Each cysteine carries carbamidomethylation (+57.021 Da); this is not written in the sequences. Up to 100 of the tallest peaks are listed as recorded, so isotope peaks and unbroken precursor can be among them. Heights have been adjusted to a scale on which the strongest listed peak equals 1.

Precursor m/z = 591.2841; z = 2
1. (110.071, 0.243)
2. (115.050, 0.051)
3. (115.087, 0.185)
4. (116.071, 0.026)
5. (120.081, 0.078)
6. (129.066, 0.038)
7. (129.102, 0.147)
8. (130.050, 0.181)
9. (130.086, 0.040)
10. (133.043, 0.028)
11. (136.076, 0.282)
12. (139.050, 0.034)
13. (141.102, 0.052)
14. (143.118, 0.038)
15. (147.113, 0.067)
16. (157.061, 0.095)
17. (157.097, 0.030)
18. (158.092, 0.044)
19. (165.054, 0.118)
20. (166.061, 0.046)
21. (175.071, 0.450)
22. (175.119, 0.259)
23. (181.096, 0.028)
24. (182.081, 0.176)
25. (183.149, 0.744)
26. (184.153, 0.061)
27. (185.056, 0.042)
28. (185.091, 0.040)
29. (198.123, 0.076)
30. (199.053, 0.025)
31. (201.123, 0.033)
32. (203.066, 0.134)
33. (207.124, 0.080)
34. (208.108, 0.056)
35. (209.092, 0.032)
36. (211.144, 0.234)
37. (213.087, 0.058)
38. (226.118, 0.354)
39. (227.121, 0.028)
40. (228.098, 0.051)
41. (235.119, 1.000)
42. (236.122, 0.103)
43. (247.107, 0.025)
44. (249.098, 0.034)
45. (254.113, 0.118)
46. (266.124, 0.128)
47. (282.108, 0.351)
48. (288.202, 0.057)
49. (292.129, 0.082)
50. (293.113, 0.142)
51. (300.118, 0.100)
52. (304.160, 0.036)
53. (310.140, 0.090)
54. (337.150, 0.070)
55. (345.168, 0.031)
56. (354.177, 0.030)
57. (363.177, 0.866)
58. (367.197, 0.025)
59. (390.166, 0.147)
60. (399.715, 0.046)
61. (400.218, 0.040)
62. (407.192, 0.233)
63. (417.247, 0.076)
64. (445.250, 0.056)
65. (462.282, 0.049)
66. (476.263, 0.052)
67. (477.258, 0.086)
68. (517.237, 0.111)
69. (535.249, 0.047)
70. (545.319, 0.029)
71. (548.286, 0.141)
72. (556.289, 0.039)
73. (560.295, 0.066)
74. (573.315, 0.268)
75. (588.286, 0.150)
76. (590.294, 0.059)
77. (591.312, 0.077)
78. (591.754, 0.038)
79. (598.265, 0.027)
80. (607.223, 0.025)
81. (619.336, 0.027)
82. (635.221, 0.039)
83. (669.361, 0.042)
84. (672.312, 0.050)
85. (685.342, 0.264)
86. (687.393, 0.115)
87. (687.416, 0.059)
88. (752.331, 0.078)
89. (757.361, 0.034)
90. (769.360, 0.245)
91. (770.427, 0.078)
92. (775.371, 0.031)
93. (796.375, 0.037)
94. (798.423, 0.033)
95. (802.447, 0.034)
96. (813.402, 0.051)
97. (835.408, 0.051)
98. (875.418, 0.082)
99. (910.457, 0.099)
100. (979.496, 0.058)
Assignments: y1 at 182.081, y2 at 310.140, y3 at 407.192, y4 at 535.249, y5 at 672.312, y6 at 769.360, y8 at 979.496, b2 at 203.066, b3 at 300.118, b7 at 775.371, y2-H2O at 292.129, y2-NH3 at 293.113, y3-NH3 at 390.166, y4-H2O at 517.237, y6-NH3 at 752.331, b2-H2O at 185.056, b3-H2O at 282.108, b7-H2O at 757.361, a2 at 175.071, QPQ internal at 354.177, PHQ internal at 363.177, LPHQ internal at 476.263, PLPHQ internal at 573.315, PHQPQ internal at 588.286, immonium H at 110.071, immonium Y at 136.076
Best hit: DSPLPHQPQY (99%)
PTMs: none
Chemical formula: C53H76N14O17
Calculated monoisotopic mass: 1180.5513 Da
Mass error: +2.0 ppm
Explained intensity: 39%
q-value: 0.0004
Observed mass: 1180.554 Da

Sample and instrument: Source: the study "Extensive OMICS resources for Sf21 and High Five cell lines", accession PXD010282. Organisms in this study: Spodoptera frugiperda and Trichoplusia ni. Conditions of this sample: strain: Sf21; material: cells; extract: tryptic peptides, high pH reversed-phase prefractionated; method: MaxQuant Andromeda peak list, HCD FTMS. The proteins were cleaved with trypsin. Note that fragments of known charge are reported as if singly charged.